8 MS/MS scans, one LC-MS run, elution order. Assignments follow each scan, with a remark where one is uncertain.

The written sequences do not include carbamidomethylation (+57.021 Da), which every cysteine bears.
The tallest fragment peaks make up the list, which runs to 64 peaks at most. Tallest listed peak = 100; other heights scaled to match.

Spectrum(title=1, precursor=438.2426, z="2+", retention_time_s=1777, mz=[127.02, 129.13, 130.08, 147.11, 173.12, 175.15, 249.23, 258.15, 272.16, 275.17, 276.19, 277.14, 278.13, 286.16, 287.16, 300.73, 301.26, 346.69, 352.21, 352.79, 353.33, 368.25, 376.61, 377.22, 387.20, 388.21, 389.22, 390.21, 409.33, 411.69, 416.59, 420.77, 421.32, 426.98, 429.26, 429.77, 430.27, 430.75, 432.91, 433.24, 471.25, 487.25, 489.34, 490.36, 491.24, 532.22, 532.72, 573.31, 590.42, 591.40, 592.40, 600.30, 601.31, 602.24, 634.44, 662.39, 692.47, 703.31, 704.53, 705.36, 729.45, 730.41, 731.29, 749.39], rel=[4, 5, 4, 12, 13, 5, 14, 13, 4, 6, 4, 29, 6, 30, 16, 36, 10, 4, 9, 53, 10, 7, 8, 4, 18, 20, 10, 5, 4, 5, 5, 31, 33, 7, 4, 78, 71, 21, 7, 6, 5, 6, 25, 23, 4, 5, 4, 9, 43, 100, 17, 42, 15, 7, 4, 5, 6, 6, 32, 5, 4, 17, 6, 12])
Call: GDITTLQK
Conf.: 0.99
Other possibilities: none
Identified fragments:
147.11: y1
275.17: y2
388.21: y3
489.34: y4
590.42: y5
352.21: y6++
173.12: b2
286.16: b3
387.20: b4
729.45: b7
129.13: y1-H2O
258.15: a3 or y2-NH3
573.31: y5-NH3 or a6
429.26: prec-H2O++

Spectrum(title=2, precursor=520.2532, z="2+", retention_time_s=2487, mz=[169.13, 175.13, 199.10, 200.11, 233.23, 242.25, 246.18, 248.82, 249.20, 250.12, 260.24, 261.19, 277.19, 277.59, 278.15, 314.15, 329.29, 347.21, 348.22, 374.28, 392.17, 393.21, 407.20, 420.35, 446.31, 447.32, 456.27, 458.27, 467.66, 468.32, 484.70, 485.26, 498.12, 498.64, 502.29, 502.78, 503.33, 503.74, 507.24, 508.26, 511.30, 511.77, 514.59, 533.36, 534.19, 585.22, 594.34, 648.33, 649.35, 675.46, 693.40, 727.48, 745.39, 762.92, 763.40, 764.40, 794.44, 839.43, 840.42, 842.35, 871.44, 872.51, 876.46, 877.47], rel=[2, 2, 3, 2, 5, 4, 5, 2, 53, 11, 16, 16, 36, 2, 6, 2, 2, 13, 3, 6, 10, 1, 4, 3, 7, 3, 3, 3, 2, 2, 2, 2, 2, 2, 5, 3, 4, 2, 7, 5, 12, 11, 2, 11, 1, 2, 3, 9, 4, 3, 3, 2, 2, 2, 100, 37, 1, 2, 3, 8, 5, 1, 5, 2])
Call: YLDDSVTAR
Conf.: 0.99
Other possibilities: none
From protein: SSD domain-containing protein (AB1Y20_007682, A0AB34IXM0)
Identified fragments:
175.13: y1
246.18: y2
347.21: y3
446.31: y4
533.36: y5
648.33: y6
763.40: y7
876.46: y8
277.19: b2
392.17: b3
507.24: b4
594.34: b5
693.40: b6
745.39: y7-H2O
374.28: b3-H2O
249.20: a2
511.30: prec-H2O++
393.21: b3 isotope
447.32: y4 isotope
534.19: y5 isotope
649.35: y6 isotope
764.40: y7 isotope
877.47: y8 isotope

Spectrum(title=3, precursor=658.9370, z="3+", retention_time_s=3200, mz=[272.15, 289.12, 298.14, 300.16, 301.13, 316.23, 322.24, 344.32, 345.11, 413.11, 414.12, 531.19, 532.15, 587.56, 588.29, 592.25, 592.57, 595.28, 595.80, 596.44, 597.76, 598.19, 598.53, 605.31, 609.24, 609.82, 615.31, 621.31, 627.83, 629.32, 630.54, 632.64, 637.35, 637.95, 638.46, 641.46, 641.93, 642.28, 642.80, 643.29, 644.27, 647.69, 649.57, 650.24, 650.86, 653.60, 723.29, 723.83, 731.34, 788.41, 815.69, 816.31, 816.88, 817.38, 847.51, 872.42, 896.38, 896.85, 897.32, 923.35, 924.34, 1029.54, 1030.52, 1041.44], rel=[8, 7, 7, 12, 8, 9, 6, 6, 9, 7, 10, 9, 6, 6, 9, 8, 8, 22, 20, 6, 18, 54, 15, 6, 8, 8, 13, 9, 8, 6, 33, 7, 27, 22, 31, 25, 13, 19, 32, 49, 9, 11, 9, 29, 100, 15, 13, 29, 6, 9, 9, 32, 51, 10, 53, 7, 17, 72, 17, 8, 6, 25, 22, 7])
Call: SPCGEGTNTWDRYEM[Oxidation]R
Conf.: 0.90
Other possibilities: none
From protein: Small ribosomal subunit protein uS10 domain-containing protein (AB1Y20_010731, A0AB34ITM2)
Identified fragments:
322.24: y2
723.29: y11++
816.31: y13++
597.76: y14+++
345.11: b3
531.19: b5
588.29: b6

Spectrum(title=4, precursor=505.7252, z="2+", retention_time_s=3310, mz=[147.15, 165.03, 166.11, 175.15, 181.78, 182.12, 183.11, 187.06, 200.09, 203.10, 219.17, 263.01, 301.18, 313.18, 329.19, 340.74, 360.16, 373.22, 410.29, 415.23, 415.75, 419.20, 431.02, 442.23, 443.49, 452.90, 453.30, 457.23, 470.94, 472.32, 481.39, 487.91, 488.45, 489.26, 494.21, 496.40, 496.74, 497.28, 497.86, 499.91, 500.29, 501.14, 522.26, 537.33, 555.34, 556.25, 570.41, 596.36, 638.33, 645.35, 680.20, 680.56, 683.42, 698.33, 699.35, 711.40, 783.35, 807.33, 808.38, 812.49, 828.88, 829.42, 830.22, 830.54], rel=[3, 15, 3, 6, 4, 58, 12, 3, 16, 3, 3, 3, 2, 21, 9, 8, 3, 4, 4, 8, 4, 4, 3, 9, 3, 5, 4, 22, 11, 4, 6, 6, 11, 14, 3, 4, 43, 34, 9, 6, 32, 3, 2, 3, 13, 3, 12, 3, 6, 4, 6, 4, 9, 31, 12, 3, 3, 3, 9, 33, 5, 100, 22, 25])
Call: KEDPDLMY
Conf.: 0.80
Other possibilities: another sequence or form (0.20)
Identified fragments:
182.12: y1
313.18: y2
638.33: y5
373.22: b3
698.33: b6
829.42: b7
415.23: b7++
453.30: b4-NH3
442.23: a4
496.74: prec-H2O++
699.35: b6 isotope

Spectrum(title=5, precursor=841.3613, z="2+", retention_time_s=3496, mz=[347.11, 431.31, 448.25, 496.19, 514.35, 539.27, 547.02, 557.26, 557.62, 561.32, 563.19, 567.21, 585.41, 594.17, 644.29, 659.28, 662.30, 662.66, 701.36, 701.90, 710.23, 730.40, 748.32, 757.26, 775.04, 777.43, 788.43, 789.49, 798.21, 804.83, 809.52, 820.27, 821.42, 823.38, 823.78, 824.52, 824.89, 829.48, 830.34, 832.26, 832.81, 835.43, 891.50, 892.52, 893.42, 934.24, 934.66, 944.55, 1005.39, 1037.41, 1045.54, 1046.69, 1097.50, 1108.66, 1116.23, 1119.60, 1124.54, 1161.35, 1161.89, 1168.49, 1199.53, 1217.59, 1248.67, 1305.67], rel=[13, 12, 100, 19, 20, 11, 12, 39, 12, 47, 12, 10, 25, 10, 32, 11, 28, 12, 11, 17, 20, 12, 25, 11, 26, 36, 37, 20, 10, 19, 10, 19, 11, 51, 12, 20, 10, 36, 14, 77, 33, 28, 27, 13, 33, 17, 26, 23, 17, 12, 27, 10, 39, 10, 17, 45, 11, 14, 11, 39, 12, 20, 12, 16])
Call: FDNGENNNDTICIR
Conf.: 0.99
Other possibilities: none
From protein: RRM domain-containing protein (AB1Y20_007189, A0AB34IVD5)
Identified fragments:
448.25: y3
561.32: y4
662.30: y5
777.43: y6
891.50: y7
1005.39: y8
1119.60: y9
1248.67: y10
1305.67: y11
563.19: b5
659.28: b6-H2O
1217.59: b11-NH3
832.26: prec-H2O++
892.52: y7 isotope

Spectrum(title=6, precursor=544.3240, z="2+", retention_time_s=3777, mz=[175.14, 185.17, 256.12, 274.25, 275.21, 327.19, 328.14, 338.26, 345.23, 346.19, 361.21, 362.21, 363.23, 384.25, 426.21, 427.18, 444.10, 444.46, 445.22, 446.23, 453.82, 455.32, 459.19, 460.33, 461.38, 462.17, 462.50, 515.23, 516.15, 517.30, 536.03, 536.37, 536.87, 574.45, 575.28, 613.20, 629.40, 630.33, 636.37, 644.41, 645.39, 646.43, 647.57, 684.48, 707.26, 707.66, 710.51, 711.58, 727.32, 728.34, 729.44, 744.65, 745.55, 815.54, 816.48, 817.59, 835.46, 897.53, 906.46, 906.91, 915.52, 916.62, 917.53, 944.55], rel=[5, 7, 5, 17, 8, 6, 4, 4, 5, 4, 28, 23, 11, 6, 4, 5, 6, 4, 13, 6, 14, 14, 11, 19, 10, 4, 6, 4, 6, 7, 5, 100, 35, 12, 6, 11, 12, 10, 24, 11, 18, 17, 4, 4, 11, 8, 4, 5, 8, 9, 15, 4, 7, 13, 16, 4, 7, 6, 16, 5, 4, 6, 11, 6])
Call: TATAVALVSVR
Conf.: 0.99
Other possibilities: none
From protein: 60S ribosomal protein L7a (AB1Y20_004130, A0AB34J8A0)
Identified fragments:
175.14: y1
361.21: y3
460.33: y4
644.41: y6
915.52: y9
345.23: b4
515.23: b6
897.53: y9-H2O
327.19: b4-H2O
426.21: b5-H2O
274.25: y2 or b3

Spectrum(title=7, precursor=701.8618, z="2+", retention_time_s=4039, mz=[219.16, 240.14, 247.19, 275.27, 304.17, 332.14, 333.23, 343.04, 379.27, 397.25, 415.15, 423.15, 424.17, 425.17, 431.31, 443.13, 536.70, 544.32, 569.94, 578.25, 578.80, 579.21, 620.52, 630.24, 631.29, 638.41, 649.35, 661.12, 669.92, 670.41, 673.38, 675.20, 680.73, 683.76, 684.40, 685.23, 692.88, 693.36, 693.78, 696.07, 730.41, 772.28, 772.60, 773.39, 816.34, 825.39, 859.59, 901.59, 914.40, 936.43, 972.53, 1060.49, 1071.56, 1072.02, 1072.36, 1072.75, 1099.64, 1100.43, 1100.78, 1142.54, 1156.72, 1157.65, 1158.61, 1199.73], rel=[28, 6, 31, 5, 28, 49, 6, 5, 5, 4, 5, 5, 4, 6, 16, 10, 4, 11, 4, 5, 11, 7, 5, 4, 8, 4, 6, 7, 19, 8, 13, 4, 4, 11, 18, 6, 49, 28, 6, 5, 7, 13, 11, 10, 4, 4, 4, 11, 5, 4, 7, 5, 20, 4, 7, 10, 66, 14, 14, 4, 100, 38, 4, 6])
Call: M[Oxidation]VGPTEVELVGAGK
Conf.: 0.99
Other possibilities: none
From protein: Dihydrolipoyl dehydrogenase (AB1Y20_010686, A0AB34IQE0)
Identified fragments:
275.27: y3
332.14: y4
431.31: y5
544.32: y6
673.38: y7
772.60: y8
901.59: y9
1099.64: y11
1156.72: y12
578.80: y12++
247.19: b2
304.17: b3
631.29: b6
730.41: b7
972.53: b9
1071.56: b10
1199.73: b12
219.16: a2
692.88: prec-H2O++
1157.65: y12 isotope

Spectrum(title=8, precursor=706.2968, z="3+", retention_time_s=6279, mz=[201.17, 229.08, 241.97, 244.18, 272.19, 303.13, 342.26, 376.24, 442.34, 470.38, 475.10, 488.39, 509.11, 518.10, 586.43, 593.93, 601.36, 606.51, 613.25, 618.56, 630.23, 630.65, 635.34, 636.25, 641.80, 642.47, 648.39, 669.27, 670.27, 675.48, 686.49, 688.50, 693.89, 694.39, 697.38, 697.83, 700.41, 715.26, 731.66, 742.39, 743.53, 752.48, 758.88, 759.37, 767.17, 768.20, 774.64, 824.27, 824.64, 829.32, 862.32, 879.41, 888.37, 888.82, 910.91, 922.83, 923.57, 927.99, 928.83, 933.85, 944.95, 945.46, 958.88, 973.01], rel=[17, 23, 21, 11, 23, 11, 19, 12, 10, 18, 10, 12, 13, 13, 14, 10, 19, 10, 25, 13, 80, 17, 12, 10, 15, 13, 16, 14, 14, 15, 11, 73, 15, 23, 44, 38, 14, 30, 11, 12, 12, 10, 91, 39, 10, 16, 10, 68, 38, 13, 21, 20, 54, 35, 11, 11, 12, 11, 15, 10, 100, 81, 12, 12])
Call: DILQMSFDDGSHMACSFR
Conf.: 0.90
Other possibilities: none
From protein: DOMON domain-containing protein (AB1Y20_015661, A0AB34K0V8)
Identified fragments:
641.80: y11++
715.26: y12++
758.88: y13++
824.27: y14++
888.37: y15++
944.95: y16++
229.08: b2
342.26: b3
470.38: b4
601.36: b5
688.50: b6
201.17: a2
700.41: prec-H2O+++

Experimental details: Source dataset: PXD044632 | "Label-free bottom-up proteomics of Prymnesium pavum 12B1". Taxon: Prymnesium parvum. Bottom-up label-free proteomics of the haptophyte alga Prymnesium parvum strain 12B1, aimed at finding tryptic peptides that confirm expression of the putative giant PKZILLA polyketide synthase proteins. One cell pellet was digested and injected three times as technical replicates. Sample details: strain: 12B1; material: lyophilized cell pellet; extract: tryptic peptides (urea/SDS lysate). Digestion of the proteins employed trypsin. Recorded with CID fragmentation (instrument: Orbitrap Fusion). The fragment scans are low resolution (about ±0.5 m/z).